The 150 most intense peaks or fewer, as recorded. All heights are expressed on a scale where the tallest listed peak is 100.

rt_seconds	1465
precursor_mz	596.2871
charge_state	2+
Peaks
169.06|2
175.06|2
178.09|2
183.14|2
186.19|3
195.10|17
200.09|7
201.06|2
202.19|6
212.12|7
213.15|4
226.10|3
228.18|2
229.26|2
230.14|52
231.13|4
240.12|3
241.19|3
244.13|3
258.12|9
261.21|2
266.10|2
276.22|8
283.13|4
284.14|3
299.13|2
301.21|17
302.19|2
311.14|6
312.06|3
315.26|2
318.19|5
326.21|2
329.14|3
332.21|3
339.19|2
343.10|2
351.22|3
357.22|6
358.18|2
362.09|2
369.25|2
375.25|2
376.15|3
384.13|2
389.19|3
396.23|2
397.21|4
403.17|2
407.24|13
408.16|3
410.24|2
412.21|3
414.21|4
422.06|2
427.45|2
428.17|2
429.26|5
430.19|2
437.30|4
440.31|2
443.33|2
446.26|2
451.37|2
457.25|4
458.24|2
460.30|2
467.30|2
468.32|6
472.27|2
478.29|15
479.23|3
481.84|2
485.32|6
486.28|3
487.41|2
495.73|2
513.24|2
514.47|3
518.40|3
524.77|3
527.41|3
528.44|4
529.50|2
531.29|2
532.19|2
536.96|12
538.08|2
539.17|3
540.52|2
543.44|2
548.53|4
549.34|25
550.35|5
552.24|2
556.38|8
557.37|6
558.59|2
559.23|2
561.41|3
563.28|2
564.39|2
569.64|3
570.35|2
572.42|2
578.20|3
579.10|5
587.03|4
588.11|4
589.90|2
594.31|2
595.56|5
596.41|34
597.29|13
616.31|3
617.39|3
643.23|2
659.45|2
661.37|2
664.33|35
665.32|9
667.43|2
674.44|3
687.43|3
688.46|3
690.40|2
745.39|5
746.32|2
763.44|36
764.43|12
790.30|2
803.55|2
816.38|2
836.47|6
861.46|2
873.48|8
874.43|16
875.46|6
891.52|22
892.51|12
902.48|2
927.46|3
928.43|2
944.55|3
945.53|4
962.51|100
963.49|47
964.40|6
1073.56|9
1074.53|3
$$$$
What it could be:
#1 TQAQVDAAMEK [0.99]
Elemental formula: C48H82N14O19S; Calculated mass: 1190.5601 Da; Share of listed intensity explained: 58%; Bond coverage: 8 of 10; Stretches of unproven order: T1-Q2, E10-K11
Peak labels: 202.19 -> a_2, 212.12 -> b_2-H2O, 230.14 -> b_2, 258.12 -> y_2-H2O, 276.22 -> y_2, 283.13 -> b_3-H2O, 301.21 -> b_3, 407.24 -> y_3, 408.16 -> y_3+i, 412.21 -> b_4-NH3, 429.26 -> b_4, 430.19 -> b_4+i, 460.30 -> y_4-H2O, 478.29 -> y_4, 479.23 -> y_4+i, 536.96 -> y_10-H2O^2, 549.34 -> y_5, 550.35 -> y_5+i, 664.33 -> y_6, 665.32 -> y_6+i, 745.39 -> y_7-H2O, 763.44 -> y_7, 764.43 -> y_7+i, 873.48 -> y_8-H2O, 874.43 -> y_8-NH3, 875.46 -> y_8-NH3+i, 891.52 -> y_8, 892.51 -> y_8+i, 944.55 -> y_9-H2O, 945.53 -> y_9-NH3, 962.51 -> y_9, 963.49 -> y_9+i, 1073.56 -> y_10-NH3, 1074.53 -> y_10-NH3+i

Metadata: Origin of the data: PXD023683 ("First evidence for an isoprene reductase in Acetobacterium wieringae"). The sample: organism: enrichment culture (Acetobacterium wieringae and Comamonas sp.); material: cells; medium: H2/bicarbonate minimal medium; treatment: no isoprene; time: 10 days. Proteins were cut into peptides with trypsin. Note that the data were acquired on Orbitrap Fusion Lumos with HCD fragmentation. Fragment m/z values are accurate only to about 0.5.